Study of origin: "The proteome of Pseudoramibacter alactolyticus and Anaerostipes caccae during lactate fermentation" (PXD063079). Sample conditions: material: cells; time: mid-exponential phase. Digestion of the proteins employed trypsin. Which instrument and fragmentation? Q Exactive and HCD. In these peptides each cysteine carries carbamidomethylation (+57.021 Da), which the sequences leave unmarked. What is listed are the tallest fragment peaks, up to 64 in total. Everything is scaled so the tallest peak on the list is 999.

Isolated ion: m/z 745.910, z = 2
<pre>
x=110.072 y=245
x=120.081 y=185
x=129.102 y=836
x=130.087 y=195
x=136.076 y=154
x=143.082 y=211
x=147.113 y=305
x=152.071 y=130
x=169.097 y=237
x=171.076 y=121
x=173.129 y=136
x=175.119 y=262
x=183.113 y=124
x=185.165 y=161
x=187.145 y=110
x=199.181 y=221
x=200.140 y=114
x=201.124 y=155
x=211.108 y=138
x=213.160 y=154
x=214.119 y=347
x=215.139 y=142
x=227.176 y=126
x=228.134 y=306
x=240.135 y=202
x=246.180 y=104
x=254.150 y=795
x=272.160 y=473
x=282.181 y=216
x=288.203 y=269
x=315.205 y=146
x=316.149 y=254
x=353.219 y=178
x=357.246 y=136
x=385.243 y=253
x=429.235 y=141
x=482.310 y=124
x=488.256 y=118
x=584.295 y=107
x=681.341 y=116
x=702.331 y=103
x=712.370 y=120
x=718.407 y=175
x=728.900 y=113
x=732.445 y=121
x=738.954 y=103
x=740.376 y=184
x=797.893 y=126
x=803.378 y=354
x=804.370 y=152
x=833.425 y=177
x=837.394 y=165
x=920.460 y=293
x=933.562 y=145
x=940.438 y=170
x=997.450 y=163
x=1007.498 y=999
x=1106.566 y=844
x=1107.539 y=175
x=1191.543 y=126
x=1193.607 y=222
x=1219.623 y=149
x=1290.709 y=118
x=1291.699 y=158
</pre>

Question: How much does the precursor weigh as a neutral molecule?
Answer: The expression (m/z − 1.00728) × 2 evaluates to 1489.805 Da.

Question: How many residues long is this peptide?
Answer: It contains 15 residues.

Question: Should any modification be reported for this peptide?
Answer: None to report.

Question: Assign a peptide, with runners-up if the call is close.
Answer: GTIIVSSDGTNLSVK - 0.99

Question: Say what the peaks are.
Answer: y1-H2O (129.102) | y1-NH3 (130.087) | y1 (147.113) | y2 (246.180) | b3-H2O (254.150) | b3 (272.160) | y3-H2O (315.205) | a4 (357.246) | b4 (385.243) | y7 (718.407) | y9 (920.460) | y10 (1007.498) | y11 (1106.566)

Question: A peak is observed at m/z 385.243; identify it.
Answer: Peak at m/z 385.243, assigned b4: the first 4 residues (GTII), charge 1+.

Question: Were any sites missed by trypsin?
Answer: No.

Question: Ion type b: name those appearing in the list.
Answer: b3 and b4.